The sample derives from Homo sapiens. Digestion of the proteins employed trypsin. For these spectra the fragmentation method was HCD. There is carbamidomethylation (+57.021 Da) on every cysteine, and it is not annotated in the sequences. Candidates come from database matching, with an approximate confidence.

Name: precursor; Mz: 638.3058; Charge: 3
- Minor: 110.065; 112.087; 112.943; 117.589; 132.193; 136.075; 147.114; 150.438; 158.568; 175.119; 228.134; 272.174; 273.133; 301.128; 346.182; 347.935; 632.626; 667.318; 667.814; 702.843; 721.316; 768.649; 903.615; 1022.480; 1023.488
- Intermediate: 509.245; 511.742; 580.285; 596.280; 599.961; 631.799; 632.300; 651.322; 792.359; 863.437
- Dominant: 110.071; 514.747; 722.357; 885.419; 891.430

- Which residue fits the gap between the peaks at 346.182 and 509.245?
  Between the peaks lies a gap of 163.063, matching tyrosine (Y), for which the residue mass is 163.063.

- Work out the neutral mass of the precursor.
  1911.896 Da, which is the difference m/z − 1.00728 multiplied by 3.

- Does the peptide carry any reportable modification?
  No modifications to list.

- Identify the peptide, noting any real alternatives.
  DRQGYTAVHYAAAYGNR [firm, 99%]

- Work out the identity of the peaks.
    175.12 y1
  346.18 y3
  509.25 y4
  580.29 y5
  651.32 y6
  722.36 y7
  885.42 y8
  1022.48 y9
  511.74 y9++
  599.96 y16+++
  721.32 b6
  792.36 b7
  891.43 b8
  514.75 b9++
  596.28 b10++
  631.80 b11++
  667.32 b12++
  702.84 b13++
  863.44 a8
  632.30 prec-H2O+++
  632.63 prec-NH3+++
  273.13 int. HY-CO
  301.13 int. HY
  110.07 imm H
  112.09 imm R-NH3
  136.08 imm Y
  667.81 b12++ isotope
  1023.49 y9 isotope